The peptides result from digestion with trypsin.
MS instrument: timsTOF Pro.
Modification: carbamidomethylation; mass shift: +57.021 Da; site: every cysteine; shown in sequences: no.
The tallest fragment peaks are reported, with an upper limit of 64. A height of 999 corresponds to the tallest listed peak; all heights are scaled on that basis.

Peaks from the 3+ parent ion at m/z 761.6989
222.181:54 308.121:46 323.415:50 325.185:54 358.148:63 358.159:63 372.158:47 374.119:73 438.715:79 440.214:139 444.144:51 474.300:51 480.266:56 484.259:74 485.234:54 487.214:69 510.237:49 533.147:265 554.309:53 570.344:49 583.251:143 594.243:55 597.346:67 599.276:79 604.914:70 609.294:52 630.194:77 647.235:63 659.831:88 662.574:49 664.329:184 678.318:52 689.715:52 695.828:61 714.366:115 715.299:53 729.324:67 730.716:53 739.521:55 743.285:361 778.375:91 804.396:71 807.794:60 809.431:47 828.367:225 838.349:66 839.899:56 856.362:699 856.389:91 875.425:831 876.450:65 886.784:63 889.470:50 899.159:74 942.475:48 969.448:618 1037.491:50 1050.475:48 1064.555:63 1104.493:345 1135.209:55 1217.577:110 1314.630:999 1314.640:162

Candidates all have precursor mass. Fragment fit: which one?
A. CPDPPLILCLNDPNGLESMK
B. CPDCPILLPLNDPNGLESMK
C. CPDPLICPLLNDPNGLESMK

Candidate B: CPDCPILLPLNDPNGLESMK. How many b and y ions match? 6 for A, 13 for B and 9 for C.

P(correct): 99%
Peak annotations:
internal PLN 325.185
internal PLND 440.214
internal CPIL 484.259
y9-17^2 487.214
b4 533.147
internal PDCPI 583.251
y11^2 609.294
b5 630.194
y6 664.329
y13^2 714.366
b6 743.285
y7 778.375
a7 828.367
b7-18 838.349
b7 856.362
y8 875.425
b8 969.448
y10 1104.493
y11 1217.577
y12 1314.640